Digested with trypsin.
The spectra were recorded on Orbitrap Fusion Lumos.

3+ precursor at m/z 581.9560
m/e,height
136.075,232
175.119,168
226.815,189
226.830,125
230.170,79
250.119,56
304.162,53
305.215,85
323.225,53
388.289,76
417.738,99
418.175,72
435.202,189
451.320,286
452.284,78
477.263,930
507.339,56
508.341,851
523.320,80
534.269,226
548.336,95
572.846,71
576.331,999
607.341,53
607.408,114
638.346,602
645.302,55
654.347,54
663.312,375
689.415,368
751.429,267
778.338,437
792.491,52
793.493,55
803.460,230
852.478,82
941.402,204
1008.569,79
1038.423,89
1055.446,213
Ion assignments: 136.075 is Imm-Y, 175.119 is y1, 304.162 is y2, 305.215 is tag ion, 418.175 is y3-NH3, 435.202 is y3, 477.263 is b2, 534.269 is y4, 548.336 is a3, 576.331 is b3, 645.302 is y5-H2O, 663.312 is y5, 689.415 is b4, 778.338 is y6, 803.460 is b5, 941.402 is y7, 1038.423 is y8-NH3, 1055.446 is y8
Interpretation: (+304.21)-GDVLNYDEVMER
Conf.: 0.99
Mods: a TMTpro tag on the N-terminus | Calculated mass: 1742.8470 Da | Bonds covered: 10 of 11 | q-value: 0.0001 | Stretches of unproven order: G1-D2
Probable second peptide in the scan: (+304.21)-FADLTGNNVGK(+304.21)/3 at m/z 582.00, with 451.320 is y1, 508.341 is y2, 523.320 is b2, 607.408 is y3, 638.346 is b3, 751.429 is b4, 852.478 is b5